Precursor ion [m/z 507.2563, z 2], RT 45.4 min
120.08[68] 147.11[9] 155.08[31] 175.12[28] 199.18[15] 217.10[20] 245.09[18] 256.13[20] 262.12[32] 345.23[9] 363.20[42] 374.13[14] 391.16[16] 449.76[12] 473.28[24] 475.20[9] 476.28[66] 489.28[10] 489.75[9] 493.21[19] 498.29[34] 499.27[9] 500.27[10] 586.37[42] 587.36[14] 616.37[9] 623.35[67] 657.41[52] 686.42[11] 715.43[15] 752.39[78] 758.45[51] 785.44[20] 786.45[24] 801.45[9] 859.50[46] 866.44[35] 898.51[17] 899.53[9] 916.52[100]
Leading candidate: FNEFITSR
Probability correct: 99%
Mods: none
Formula: C46H68N12O14
Theoretical neutral mass: 1012.4978 Da
Mass error: +0.2 ppm
Matched intensity: 41%
Cleavages seen: 6 of 7
Fragment annotation: 120.08 (immonium F), 175.12 (y1), 245.09 (b2-NH3), 262.12 (b2), 363.20 (y3), 374.13 (b3-NH3), 391.16 (b3), 476.28 (y4), 623.35 (y5), 752.39 (y6), 866.44 (y7)

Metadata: Organism of origin: Moorella thermoacetica ATCC 39073. Conditions of this sample: strain: ATCC 39073. For digestion, trypsin was used. For these measurements the instrument was Orbitrap Fusion Lumos and fragmentation was done by HCD.